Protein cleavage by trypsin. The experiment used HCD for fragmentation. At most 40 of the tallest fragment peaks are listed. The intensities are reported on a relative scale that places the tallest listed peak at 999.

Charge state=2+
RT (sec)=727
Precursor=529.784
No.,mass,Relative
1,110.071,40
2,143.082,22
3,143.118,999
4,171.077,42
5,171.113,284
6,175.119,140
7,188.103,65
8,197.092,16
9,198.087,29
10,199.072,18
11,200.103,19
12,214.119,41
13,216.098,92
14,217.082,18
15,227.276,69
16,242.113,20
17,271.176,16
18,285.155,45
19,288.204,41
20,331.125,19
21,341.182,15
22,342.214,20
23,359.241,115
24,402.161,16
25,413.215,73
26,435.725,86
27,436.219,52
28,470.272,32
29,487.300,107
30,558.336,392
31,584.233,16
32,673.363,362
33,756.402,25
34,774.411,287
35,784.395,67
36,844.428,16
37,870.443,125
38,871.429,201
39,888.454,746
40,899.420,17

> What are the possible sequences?
AVNTDAQALR
Match confidence: 0.99

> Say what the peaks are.
a2 143.118; b2 171.113; y1 175.119; int. NT-CO 188.103; int. NT-H2O 198.087; int. TD-H2O 199.072; int. AQ 200.103; int. VN 214.119; int. NT 216.098; int. TD 217.082; y2-NH3 271.176; b3 285.155; y2 288.204; int. NTD 331.125; y3-NH3 342.214; y3 359.241; int. NTDA 402.161; y8-H2O^2 435.725; y8-NH3^2 436.219; y4-NH3 470.272; y4 487.300; y5 558.336; y6 673.363; y7-H2O 756.402; y7 774.411; y8-H2O 870.443; y8-NH3 871.429; y8 888.454

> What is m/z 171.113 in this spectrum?
The m/z 171.113 peak is b2, meaning the first 2 residues (AV), charge 1+.

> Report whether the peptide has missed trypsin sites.
Count: 0.

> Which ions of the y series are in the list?
y1, y2, y3, y4, y5, y6, y7 and y8.